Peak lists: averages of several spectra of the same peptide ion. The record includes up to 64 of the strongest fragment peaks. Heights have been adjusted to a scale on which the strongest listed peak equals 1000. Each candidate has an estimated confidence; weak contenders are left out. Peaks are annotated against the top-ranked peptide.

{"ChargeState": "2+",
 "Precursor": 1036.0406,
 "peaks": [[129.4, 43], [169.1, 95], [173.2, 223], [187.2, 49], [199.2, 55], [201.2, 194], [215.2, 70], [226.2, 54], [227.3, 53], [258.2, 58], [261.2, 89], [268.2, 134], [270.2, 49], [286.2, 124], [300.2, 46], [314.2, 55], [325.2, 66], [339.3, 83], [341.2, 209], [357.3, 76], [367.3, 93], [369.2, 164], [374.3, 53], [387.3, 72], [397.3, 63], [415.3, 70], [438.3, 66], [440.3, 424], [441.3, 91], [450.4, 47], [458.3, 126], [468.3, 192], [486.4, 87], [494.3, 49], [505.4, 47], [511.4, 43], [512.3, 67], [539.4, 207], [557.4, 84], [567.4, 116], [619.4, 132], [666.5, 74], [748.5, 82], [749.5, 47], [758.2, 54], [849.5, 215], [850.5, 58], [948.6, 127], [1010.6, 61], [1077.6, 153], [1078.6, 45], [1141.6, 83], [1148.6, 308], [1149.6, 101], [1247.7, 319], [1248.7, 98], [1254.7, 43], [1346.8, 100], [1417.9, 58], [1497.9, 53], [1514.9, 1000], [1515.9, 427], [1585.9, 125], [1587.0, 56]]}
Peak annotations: y3 +GGK 261.2; y4 +L 374.3; y5 +M 505.4; y6 +N 619.4; y7 +E 748.5; y8 +T 849.5; y9 +V 948.6; y10 +E 1077.6; y11 +A 1148.6; y12 +V 1247.7; y13 +V 1346.8; y14 +A 1417.9; y15 +P 1514.9; y15++ 758.2; y16 +A 1585.9; b2 +TV 201.2; b3 +V 300.2; b4 +D 415.3; b5 +A 486.4; b6 +A 557.4; y2-NH3 187.2; y4-NH3 357.3; y15-NH3 1497.9; b4-H2O 397.3; b5-H2O 468.3; b6-H2O 539.4; a2 173.2; a4 387.3; a5 458.3; y7 iso1 749.5; y8 iso1 850.5; y10 iso1 1078.6; y11 iso1 1149.6; y12 iso1 1248.7; y15 iso1 1515.9; y16 iso1 1587.0
Match: TVVDAAPAVVAEVTENMLGGK
ID confidence: firm, 99%
PTMs: none
Formula: C89H151N23O31S
Bonds covered: 17 of 20
Order not shown by the fragments: T1-V2, G19-K21

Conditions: The sample under study is from Zea mays. The fragmentation method was HCD. Fragment m/z values are accurate only to about 0.5.